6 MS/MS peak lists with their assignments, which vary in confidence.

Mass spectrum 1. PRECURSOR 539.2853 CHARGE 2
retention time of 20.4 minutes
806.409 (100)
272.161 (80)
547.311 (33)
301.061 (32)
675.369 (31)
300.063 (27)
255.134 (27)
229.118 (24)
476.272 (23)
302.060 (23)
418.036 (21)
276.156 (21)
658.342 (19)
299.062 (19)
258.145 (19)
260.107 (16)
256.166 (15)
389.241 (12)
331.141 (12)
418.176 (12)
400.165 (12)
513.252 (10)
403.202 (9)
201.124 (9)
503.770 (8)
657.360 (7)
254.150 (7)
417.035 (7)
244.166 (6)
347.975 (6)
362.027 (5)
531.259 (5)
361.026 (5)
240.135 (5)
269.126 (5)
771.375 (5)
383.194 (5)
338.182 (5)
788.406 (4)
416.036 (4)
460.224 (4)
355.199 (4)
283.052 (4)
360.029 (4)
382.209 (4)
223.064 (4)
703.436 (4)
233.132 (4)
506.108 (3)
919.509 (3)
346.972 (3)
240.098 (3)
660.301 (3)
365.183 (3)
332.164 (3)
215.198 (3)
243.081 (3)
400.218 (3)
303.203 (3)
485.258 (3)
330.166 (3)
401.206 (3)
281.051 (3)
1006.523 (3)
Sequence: AK(lac)MQASIEK
Certainty: 0.75
Lower-ranked matches: another sequence or form (0.25)
Explained peaks:
276.16,y2 +EK
389.24,y3 +I
476.27,y4 +S
547.31,y5 +A
675.37,y6 +Q
806.41,y7 +M
1006.52,y8 +K(lac)
503.77,y8²⁺
272.16,b2 +AK(lac)
403.20,b3 +M
531.26,b4 +Q
258.15,y2-H2O
657.36,y6-H2O
658.34,y6-NH3
788.41,y7-H2O
254.15,b2-H2O
255.13,b2-NH3
513.25,b4-H2O
244.17,a2
201.12,internal SI
260.11,internal MQ
330.17,internal SIE
331.14,internal MQA
332.16,internal K(lac)M
400.22,internal QASI
401.21,internal ASIE
418.18,internal MQAS
460.22,internal K(lac)MQ

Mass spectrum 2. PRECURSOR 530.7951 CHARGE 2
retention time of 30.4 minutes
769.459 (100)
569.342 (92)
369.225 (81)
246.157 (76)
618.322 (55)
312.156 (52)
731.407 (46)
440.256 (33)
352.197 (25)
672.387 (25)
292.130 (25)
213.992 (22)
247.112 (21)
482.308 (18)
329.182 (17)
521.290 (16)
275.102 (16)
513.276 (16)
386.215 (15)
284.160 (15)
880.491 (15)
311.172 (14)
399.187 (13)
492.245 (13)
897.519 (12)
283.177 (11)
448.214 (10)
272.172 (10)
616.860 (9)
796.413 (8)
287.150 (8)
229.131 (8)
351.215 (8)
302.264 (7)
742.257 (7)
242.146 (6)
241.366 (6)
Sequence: YQK(lac)SLPPR
Certainty: 0.75
Lower-ranked matches: another sequence or form (0.25)
Explained peaks:
272.17,y2 +PR
369.23,y3 +P
482.31,y4 +L
569.34,y5 +S
769.46,y6 +K(lac)
897.52,y7 +Q
292.13,b2 +YQ
492.25,b3 +K(lac)
351.22,y3-H2O
352.20,y3-NH3
880.49,y7-NH3
440.26,y7-H2O²⁺
275.10,b2-NH3
329.18,internal QK(lac)

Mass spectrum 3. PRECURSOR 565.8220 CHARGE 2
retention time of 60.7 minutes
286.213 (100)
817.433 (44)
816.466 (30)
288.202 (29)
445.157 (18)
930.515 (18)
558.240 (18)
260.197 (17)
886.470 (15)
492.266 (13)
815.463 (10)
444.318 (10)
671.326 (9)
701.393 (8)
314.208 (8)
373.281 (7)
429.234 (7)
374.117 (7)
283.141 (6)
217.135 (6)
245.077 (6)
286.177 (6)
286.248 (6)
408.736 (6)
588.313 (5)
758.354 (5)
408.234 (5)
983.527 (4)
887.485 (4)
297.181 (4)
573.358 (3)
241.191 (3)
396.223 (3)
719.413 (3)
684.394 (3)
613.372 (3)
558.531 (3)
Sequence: K(lac)LDEEALLK
Certainty: 0.75
Lower-ranked matches: another sequence or form (0.25)
Explained peaks:
260.20,y2 +LK
373.28,y3 +L
444.32,y4 +A
573.36,y5 +E
817.43,y7 +DE
930.52,y8 +L
314.21,b2 +K(lac)L
429.23,b3 +D
758.35,b6 +EEA
684.39,y6-H2O
297.18,b2-NH3
286.21,a2
245.08,internal DE
374.12,internal DEE
445.16,internal DEEA

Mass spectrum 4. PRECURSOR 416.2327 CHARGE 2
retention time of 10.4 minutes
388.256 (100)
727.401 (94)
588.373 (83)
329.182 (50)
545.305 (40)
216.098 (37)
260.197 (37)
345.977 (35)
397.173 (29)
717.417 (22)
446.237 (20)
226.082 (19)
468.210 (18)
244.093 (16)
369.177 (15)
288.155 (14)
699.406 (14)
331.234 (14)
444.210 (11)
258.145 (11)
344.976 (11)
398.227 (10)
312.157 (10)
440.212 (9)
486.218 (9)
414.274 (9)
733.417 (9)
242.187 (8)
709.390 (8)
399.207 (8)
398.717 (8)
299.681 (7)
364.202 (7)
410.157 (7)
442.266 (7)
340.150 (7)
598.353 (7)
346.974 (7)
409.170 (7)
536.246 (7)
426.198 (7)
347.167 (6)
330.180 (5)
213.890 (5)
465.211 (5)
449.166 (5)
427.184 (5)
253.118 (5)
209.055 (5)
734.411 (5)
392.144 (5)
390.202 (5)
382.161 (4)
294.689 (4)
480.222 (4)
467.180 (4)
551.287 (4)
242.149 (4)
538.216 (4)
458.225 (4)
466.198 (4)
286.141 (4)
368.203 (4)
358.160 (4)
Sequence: NEK(lac)GALK
Certainty: 0.75
Lower-ranked matches: another sequence or form (0.25)
Explained peaks:
260.20,y2 +LK
331.23,y3 +A
388.26,y4 +G
588.37,y5 +K(lac)
294.69,y5²⁺
717.42,y6 +E
244.09,b2 +NE
444.21,b3 +K(lac)
242.19,y2-H2O
699.41,y6-H2O
226.08,b2-H2O
426.20,b3-H2O
427.18,b3-NH3
216.10,a2
242.15,internal GAL
329.18,internal K(lac)GA
442.27,internal K(lac)GAL
458.23,internal EK(lac)GA

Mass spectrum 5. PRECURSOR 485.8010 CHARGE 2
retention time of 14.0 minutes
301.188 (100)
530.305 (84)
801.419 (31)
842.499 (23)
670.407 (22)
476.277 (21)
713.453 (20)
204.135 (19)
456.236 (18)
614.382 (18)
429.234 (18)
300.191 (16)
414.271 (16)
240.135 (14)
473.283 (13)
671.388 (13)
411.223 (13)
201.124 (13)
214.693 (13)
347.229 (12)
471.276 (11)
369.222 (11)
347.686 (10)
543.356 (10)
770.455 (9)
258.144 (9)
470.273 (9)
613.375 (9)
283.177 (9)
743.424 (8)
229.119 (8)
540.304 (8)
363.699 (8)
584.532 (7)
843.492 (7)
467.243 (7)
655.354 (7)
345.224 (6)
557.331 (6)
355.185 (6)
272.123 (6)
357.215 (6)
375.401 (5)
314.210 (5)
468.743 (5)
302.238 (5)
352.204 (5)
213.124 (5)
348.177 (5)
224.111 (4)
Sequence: KEVK(lac)LPGK
Certainty: 0.75
Lower-ranked matches: another sequence or form (0.25)
Explained peaks:
204.14,y2 +GK
301.19,y3 +P
414.27,y4 +L
614.38,y5 +K(lac)
713.45,y6 +V
842.50,y7 +E
258.14,b2 +KE
357.22,b3 +V
557.33,b4 +K(lac)
670.41,b5 +L
283.18,y3-H2O
240.14,b2-H2O
540.30,b4-NH3
411.22,internal EVK(lac)-H2O
429.23,internal EVK(lac)

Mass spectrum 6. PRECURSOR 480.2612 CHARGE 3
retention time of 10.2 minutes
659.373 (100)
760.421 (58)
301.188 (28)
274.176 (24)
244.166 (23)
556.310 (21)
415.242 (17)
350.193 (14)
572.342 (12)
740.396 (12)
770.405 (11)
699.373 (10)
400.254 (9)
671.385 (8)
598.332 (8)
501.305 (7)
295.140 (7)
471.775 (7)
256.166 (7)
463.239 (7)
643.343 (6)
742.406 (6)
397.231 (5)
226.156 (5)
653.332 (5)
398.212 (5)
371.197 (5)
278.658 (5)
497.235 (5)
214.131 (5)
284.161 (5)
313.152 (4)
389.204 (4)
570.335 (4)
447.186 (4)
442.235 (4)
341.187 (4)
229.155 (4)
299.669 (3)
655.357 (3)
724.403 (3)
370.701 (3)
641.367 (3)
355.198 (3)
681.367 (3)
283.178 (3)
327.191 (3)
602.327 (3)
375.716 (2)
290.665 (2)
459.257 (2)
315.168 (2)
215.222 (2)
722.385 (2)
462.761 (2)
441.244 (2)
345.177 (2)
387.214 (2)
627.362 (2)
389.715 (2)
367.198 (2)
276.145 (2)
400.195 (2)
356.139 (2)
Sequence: GRPSK(lac)TPSPSQPK
Certainty: 0.75
Lower-ranked matches: another sequence or form (0.25)
Explained peaks:
244.17,y2 +PK
459.26,y4 +SQ
556.31,y5 +P
278.66,y5²⁺
643.34,y6 +S
740.40,y7 +P
370.70,y7²⁺
214.13,b2 +GR
398.21,b4 +PS
598.33,b5 +K(lac)
299.67,b5²⁺
699.37,b6 +T
350.19,b6²⁺
442.24,b8²⁺ +PS
226.16,y2-H2O
355.20,y3-NH3
441.24,y4-H2O
722.39,y7-H2O
290.67,b5-H2O²⁺
681.37,b6-H2O
341.19,b6-H2O²⁺
389.72,b7-H2O²⁺
570.34,a5
671.39,a6
295.14,internal PSQ-H2O
313.15,internal PSQ
389.20,internal SK(lac)T
497.24,internal PSPSQ

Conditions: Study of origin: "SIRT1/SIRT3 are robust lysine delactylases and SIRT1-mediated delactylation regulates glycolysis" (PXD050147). Species sampled: Homo sapiens. The study asks whether the sirtuins SIRT1 and SIRT3 remove lysine lactylation (Kla) and which proteins they target. Proteins from wild-type, SIRT1 knockout and SIRT3 knockout HepG2 cells were digested, and lactylated or acetylated peptides were enriched with pan-specific antibodies and quantified. Sample details: strain: HepG2; material: cells; health: hepatoblastoma; genotype: SIRT1 knockout; extract: lysine lactylation peptide enrichment (pan anti-Kla). The digesting enzyme was trypsin. Spectra were acquired by HCD fragmentation; the instrument was Q Exactive HF.